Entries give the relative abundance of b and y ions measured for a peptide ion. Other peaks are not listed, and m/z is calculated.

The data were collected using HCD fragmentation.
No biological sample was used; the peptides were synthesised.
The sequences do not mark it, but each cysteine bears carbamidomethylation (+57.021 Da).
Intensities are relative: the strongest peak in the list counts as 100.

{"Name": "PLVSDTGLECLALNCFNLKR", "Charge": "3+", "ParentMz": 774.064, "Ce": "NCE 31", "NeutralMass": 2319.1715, "peak_list": {"175.119": [54, "y1"], "211.144": [38, "b2"], "303.214": [17, "y2"], "310.213": [13, "b3"], "416.298": [10, "y3"], "476.245": [20, "y7^2"], "530.341": [17, "y4"], "532.787": [21, "y8^2"], "568.306": [19, "y9^2"], "624.848": [9, "y10^2"], "670.341": [12, "b7"], "677.409": [15, "y5"], "783.425": [10, "b8"], "837.440": [38, "y6"], "951.483": [100, "y7"], "1055.525": [13, "y18^2"], "1064.567": [67, "y8"], "1072.498": [59, "b10"], "1135.604": [55, "y9"], "1248.688": [28, "y10"]}}

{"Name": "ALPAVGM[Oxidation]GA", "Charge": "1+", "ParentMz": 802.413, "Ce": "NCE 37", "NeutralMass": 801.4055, "peak_list": {"147.076": [8, "y2"], "185.128": [30, "b2"], "282.181": [91, "b3"], "294.112": [72, "y3"], "351.133": [57, "y4"], "353.218": [57, "b4"], "450.202": [47, "y5"], "452.287": [9, "b5"], "509.308": [10, "b6"], "521.239": [9, "y6"], "618.292": [100, "y7"], "656.344": [1, "b7"], "731.376": [1, "y8"]}}

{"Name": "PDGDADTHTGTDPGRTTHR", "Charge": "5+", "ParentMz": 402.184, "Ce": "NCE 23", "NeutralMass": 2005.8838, "peak_list": {"175.119": [4, "y1"], "213.087": [4, "b2"], "270.108": [1, "b3"], "275.488": [100, "y7^3"], "312.178": [1, "y2"], "313.830": [2, "y8^3"], "364.202": [16, "y6^2"], "385.135": [7, "b4"], "405.157": [1, "b8^2"], "412.728": [68, "y7^2"], "413.226": [28, "y3"], "445.889": [1, "y12^3"], "455.680": [2, "b9^2"], "456.173": [3, "b5"], "470.241": [4, "y8^2"], "479.571": [3, "y13^3"], "484.191": [3, "b10^2"], "517.913": [4, "y14^3"], "534.715": [8, "b11^2"], "541.593": [3, "y15^3"], "549.276": [1, "y10^2"], "571.199": [7, "b6"], "579.935": [1, "y16^3"], "592.229": [30, "b12^2"], "598.942": [1, "y17^3"], "599.800": [1, "y11^2"], "809.306": [1, "b8"]}}

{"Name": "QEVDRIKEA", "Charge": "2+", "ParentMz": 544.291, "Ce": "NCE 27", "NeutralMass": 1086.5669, "peak_list": {"219.098": [15, "y2"], "258.108": [33, "b2"], "347.193": [11, "y3"], "415.740": [13, "y7^2"], "435.246": [17, "b7^2"], "499.767": [100, "b8^2"], "616.378": [18, "y5"], "731.405": [32, "y6"], "741.389": [18, "b6"], "830.473": [85, "y7"], "869.484": [44, "b7"], "959.516": [16, "y8"]}}

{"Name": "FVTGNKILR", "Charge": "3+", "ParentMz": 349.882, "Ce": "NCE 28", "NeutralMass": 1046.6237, "peak_list": {"175.119": [12, "y1"], "201.147": [1, "y3^2"], "247.144": [6, "b2"], "265.195": [3, "y4^2"], "288.203": [21, "y2"], "322.216": [10, "y5^2"], "348.192": [1, "b3"], "350.727": [24, "y6^2"], "401.251": [100, "y7^2"], "450.785": [22, "y8^2"], "529.382": [17, "y4"], "643.425": [12, "y5"], "700.446": [23, "y6"], "801.494": [8, "y7"]}}

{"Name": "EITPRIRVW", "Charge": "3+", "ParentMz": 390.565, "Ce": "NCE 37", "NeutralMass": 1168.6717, "peak_list": {"205.097": [18, "y1"], "243.134": [1, "b2"], "304.166": [3, "y2"], "365.230": [9, "y5^2"], "413.756": [100, "y6^2"], "460.267": [5, "y3"], "464.280": [47, "y7^2"], "520.822": [6, "y8^2"], "573.351": [16, "y4"], "729.452": [1, "y5"], "826.505": [1, "y6"]}}

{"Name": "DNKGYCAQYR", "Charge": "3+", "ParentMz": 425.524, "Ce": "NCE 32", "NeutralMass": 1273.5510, "peak_list": {"175.119": [54, "y1"], "230.077": [7, "b2"], "233.624": [1, "y3^2"], "289.632": [2, "b5^2"], "338.182": [55, "y2"], "349.158": [3, "y5^2"], "358.172": [5, "b3"], "415.194": [15, "b4"], "466.241": [69, "y3"], "523.248": [9, "y8^2"], "537.278": [100, "y4"], "578.257": [21, "b5"], "580.269": [2, "y9^2"], "697.309": [20, "y5"], "738.288": [4, "b6"], "860.372": [4, "y6"], "917.393": [11, "y7"]}}

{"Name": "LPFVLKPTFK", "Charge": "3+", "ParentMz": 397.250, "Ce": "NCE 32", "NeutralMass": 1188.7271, "peak_list": {"147.113": [17, "y1"], "211.144": [11, "b2"], "246.644": [30, "y4^2"], "294.181": [18, "y2"], "310.692": [1, "y5^2"], "358.213": [7, "b3"], "367.234": [6, "y6^2"], "395.229": [11, "y3"], "416.768": [17, "y7^2"], "457.281": [19, "b4"], "490.302": [45, "y8^2"], "492.282": [100, "y4"], "538.829": [67, "y9^2"], "620.377": [26, "y5"], "733.461": [51, "y6"], "832.529": [50, "y7"], "979.598": [23, "y8"]}}

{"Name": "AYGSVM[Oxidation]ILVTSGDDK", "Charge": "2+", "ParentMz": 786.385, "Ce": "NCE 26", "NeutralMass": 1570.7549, "peak_list": {"147.113": [5, "y1"], "235.108": [32, "b2"], "262.140": [18, "y2"], "292.129": [20, "b3"], "377.167": [5, "y3"], "379.161": [18, "b4"], "434.188": [16, "y4"], "478.230": [9, "b5"], "521.220": [32, "y5"], "547.774": [11, "y10^2"], "597.308": [9, "y11^2"], "622.268": [100, "y6"], "625.265": [15, "b6"], "640.824": [2, "y12^2"], "669.334": [12, "y13^2"], "721.336": [82, "y7"], "738.349": [14, "b7"], "750.866": [15, "y14^2"], "834.420": [98, "y8"], "851.433": [11, "b8"], "947.504": [63, "y9"], "950.502": [11, "b9"], "1051.549": [3, "b10"], "1094.540": [96, "y10"], "1138.581": [1, "b11"], "1193.608": [27, "y11"], "1280.640": [13, "y12"], "1337.662": [50, "y13"]}}